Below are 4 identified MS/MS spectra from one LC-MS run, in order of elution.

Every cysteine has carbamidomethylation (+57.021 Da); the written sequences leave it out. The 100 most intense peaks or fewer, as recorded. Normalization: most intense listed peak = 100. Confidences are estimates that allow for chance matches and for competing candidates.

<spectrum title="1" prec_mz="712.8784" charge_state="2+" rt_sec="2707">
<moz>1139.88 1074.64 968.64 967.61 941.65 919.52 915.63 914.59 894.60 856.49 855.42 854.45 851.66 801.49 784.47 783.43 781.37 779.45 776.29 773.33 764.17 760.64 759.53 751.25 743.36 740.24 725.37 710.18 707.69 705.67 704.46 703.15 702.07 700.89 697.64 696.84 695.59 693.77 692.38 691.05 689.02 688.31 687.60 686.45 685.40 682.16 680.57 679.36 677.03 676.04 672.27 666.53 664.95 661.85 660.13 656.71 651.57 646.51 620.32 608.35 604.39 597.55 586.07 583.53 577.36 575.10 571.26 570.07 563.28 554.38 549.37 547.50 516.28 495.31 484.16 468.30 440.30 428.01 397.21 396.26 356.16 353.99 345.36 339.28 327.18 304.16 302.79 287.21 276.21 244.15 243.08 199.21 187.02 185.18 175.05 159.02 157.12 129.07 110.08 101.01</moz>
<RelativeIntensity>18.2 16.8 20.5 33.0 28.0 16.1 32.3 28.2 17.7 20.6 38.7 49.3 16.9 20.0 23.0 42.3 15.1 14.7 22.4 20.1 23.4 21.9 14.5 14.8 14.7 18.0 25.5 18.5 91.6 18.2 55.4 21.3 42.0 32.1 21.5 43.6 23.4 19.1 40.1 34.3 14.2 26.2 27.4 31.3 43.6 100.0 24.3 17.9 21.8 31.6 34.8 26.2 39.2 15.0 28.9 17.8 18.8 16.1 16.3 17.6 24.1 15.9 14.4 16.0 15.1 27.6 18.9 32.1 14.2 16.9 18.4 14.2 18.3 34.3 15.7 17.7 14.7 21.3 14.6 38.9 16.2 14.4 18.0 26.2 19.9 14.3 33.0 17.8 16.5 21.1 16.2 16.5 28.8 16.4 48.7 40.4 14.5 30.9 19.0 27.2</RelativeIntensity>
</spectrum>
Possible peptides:
- SVASLLAAHAAEER, probability 98%
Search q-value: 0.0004
Neutral mass: 1423.742 Da
Stretches of unproven order: S1-V2, A3-S4, A8-E12
Peak annotations:
- 110.08: H immonium
- 157.12: y_1-H2O
- 159.02: a_2
- 175.05: y_1
- 187.02: b_2
- 287.21: y_2-NH3
- 304.16: y_2
- 327.18: b_4-H2O
- 345.36: b_4
- 440.30: b_5-H2O
- 783.43: y_7
- 784.47: y_7 M+1
- 854.45: y_8
- 967.61: y_9
- 968.64: y_9 M+1

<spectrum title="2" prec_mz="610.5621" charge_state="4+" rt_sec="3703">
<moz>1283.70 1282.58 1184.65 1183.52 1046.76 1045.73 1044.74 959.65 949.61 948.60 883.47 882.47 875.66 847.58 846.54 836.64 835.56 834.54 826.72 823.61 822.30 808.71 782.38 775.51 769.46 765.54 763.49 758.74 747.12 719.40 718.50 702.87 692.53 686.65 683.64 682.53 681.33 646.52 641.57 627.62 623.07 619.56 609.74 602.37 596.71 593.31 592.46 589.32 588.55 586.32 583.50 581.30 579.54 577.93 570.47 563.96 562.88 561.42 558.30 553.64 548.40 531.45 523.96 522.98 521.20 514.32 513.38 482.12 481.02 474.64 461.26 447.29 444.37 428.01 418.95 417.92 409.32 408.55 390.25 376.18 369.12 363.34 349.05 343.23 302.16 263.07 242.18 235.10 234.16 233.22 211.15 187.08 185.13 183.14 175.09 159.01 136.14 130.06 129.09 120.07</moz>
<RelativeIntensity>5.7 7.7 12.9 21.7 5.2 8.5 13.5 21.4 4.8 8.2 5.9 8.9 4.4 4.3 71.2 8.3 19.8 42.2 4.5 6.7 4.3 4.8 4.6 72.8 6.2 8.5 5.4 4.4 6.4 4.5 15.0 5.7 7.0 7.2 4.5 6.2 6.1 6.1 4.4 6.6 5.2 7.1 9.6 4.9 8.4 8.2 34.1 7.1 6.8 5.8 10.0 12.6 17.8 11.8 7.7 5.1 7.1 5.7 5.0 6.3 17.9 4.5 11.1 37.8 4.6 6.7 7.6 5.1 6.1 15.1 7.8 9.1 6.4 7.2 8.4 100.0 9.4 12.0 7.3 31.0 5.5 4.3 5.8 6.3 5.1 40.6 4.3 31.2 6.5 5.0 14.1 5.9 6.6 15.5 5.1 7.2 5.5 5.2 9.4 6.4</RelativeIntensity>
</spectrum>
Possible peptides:
- TGNETHEIGEDVLPLPGVHTPAR, probability 99%
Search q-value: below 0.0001
Neutral mass: 2438.219 Da
Stretches of unproven order: T1-G2, N3-E7, G9-E10, P16-V18, P21-A22
Peak annotations:
- 159.01: b_2
- 175.09: y_1
- 343.23: y_3
- 417.92: y_8(2+)
- 444.37: y_4
- 474.64: y_9(2+)
- 522.98: y_10(2+)
- 579.54: y_11(2+)
- 581.30: y_5
- 583.50: b_11-H2O(2+)
- 592.46: b_11(2+)
- 686.65: y_13(2+)
- 747.12: b_14(2+)
- 769.46: b_7
- 834.54: y_8
- 835.56: y_8 M+1
- 882.47: b_8
- 883.47: b_8 M+1
- 1044.74: y_10
- 1045.73: y_10 M+1
- 1183.52: b_11
- 1184.65: b_11 M+1
- 1282.58: b_12
- 1283.70: b_12 M+1

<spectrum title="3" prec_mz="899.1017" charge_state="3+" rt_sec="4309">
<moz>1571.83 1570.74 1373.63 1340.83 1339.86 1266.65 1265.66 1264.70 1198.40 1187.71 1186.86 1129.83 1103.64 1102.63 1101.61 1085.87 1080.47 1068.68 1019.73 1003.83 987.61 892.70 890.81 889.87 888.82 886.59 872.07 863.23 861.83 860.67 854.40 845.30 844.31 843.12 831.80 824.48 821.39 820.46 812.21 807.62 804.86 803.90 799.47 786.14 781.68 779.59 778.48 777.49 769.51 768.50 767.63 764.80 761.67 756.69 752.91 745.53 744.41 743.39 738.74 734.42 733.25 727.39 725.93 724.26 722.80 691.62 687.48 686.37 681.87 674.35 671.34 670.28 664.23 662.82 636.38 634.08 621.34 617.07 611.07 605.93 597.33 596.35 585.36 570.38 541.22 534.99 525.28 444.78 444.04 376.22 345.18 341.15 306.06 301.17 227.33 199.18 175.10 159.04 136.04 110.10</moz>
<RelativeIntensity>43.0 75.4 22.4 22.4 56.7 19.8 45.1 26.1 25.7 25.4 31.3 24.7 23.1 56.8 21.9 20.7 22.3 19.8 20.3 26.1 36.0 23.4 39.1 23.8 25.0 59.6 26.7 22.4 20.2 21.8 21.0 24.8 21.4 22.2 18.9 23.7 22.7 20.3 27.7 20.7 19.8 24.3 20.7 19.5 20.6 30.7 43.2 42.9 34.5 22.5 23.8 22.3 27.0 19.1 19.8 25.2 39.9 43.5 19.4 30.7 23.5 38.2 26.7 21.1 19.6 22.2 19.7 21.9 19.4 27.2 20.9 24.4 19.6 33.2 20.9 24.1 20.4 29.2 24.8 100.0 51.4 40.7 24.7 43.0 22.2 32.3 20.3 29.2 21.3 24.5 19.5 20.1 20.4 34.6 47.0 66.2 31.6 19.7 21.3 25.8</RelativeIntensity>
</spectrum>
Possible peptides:
- HYPEHLSGFAAIWNADPDLEKER, probability 99%
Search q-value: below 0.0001
Neutral mass: 2694.283 Da
Stretches of unproven order: H1-Y2, P3-H5, S7-F9, N14-D16, P17-D18, L19-E22
Peak annotations:
- 110.10: H immonium
- 136.04: Y immonium
- 159.04: W immonium
- 175.10: y_1
- 301.17: b_2
- 444.04: y_7(2+)
- 534.99: b_9(2+)
- 570.38: b_10(2+)
- 605.93: b_11(2+)
- 662.82: b_12(2+)
- 664.23: b_5
- 674.35: y_5
- 743.39: y_12(2+)
- 777.49: b_6
- 799.47: y_21(3+)
- 886.59: y_7
- 1068.68: b_9
- 1186.86: y_10
- 1187.71: y_10 M+1
- 1198.40: y_21(2+)

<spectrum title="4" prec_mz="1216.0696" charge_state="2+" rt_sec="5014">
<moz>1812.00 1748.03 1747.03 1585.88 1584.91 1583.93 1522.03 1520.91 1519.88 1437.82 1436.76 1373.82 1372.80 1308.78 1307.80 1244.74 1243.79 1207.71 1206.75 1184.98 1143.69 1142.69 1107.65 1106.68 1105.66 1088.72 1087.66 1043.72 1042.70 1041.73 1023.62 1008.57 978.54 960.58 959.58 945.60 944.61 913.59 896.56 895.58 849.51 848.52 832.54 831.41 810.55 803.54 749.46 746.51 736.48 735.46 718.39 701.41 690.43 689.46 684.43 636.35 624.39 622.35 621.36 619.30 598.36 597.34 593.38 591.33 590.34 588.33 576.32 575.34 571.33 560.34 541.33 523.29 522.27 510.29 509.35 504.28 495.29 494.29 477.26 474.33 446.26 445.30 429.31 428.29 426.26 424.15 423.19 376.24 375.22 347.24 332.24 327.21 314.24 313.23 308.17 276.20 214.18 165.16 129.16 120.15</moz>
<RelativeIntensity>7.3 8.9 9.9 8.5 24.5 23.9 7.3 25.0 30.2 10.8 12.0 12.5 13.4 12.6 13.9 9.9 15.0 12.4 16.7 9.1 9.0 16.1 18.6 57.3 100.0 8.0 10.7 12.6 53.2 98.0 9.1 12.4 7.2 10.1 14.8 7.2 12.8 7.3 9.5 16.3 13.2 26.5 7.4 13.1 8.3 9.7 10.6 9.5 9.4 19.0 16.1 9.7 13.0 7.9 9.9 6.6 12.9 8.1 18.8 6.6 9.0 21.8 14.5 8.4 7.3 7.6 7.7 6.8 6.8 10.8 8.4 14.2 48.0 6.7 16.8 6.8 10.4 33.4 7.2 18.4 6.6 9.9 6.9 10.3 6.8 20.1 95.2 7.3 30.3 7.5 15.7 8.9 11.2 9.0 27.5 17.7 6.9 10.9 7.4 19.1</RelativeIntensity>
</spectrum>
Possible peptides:
- FCDVVNIFETTPPTWDSM[+15.9949]KK, probability 99%
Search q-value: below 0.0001
Neutral mass: 2430.125 Da
Stretches of unproven order: P13-T14, S17-K20
Peak annotations:
- 129.16: y_1-H2O
- 308.17: b_2
- 423.19: b_3
- 424.15: b_3 M+1
- 494.29: a_4
- 504.28: b_4-H2O
- 509.35: y_4
- 510.29: y_4 M+1
- 522.27: b_4
- 523.29: b_4 M+1
- 593.38: a_5
- 621.36: b_5
- 622.35: b_5 M+1
- 624.39: y_5
- 718.39: b_6-NH3
- 735.46: b_6
- 736.48: b_6 M+1
- 810.55: y_6
- 831.41: b_7-NH3
- 832.54: b_7-NH3 M+1
- 848.52: b_7
- 849.51: b_7 M+1
- 978.54: b_8-NH3
- 1008.57: y_8
- 1087.66: y_9-H2O
- 1088.72: y_9-H2O M+1
- 1105.66: y_9
- 1106.68: y_9 M+1
- 1142.69: y_19(2+)
- 1206.75: y_10
- 1207.71: y_10 M+1
- 1307.80: y_11
- 1308.78: y_11 M+1
- 1436.76: y_12
- 1437.82: y_12 M+1
- 1583.93: y_13
- 1584.91: y_13 M+1

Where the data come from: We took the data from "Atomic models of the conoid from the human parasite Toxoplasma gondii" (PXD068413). The sample is from Toxoplasma gondii. Digestion was done with trypsin. MS instrument: Orbitrap Eclipse. Low-resolution MS/MS; allow 0.5 m/z on fragment masses.